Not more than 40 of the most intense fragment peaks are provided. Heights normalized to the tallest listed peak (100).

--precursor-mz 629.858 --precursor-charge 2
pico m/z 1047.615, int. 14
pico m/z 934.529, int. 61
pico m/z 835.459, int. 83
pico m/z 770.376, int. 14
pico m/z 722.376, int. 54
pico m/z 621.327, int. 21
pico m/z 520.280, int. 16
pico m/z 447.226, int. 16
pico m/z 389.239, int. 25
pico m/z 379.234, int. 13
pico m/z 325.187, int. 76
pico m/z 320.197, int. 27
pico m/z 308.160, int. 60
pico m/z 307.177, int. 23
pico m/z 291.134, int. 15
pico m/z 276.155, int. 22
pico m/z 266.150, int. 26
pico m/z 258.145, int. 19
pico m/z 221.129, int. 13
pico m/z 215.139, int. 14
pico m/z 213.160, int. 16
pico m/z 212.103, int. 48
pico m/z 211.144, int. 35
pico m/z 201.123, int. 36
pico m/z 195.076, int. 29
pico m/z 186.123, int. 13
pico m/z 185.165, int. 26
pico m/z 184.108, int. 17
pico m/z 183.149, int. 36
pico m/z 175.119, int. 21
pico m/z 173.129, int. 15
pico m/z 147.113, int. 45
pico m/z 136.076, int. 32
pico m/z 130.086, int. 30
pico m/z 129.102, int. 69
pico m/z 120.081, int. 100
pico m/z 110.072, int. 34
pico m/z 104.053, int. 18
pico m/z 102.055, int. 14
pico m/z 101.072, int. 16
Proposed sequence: NPLVITTMLEK
Chance of being right: 0.99
Molecular formula: C56H99N13O17S
Theoretical neutral mass: 1257.7003 Da
Backbone bonds with an ion: 9 of 10
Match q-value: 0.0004
Protein: Probable dimethyladenosine transferase (CG11837, Q9VAQ5)
Location: 34-44
Species: Drosophila melanogaster
Order not fixed by the main ion series: N1-P2
Peak assignments:
m/z 102.055: Imm-E
m/z 104.053: Imm-M
m/z 129.102: y1-H2O+
m/z 130.086: y1-NH3+
m/z 147.113: y1+
m/z 183.149: internal PL-CO
m/z 184.108: a2+
m/z 185.165: internal LV-CO
m/z 195.076: b2-NH3+
m/z 211.144: internal PL
m/z 212.103: b2+
m/z 213.160: internal LV
m/z 215.139: internal IT
m/z 258.145: y2-H2O+
m/z 276.155: y2+
m/z 307.177: b3-H2O+
m/z 308.160: b3-NH3+
m/z 325.187: b3+
m/z 389.239: y3+
m/z 447.226: internal ITTM
m/z 520.280: y4+
m/z 621.327: y5+
m/z 722.376: y6+
m/z 835.459: y7+
m/z 934.529: y8+
m/z 1047.615: y9+

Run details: The sample material stems from Drosophila melanogaster. Ovaries from about 100 w1118 flies lysed in RIPA buffer, Nxf3 immunoprecipitated with an antibody on protein A/G magnetic beads, trypsin-digested on beads, analysed on a Q Exactive HF and searched with SequestHT in Proteome Discoverer 2.2. Experimental condition: strain: w1118; material: ovary; genotype: wild type (control); time: 3-5 days old; treatment: Nxf3 immunoprecipitation; extract: anti-Nxf3 immunoprecipitate, on-bead trypsin digest. The digestion used trypsin. Mass spectrometer: Q Exactive HF. Fragmentation method: HCD.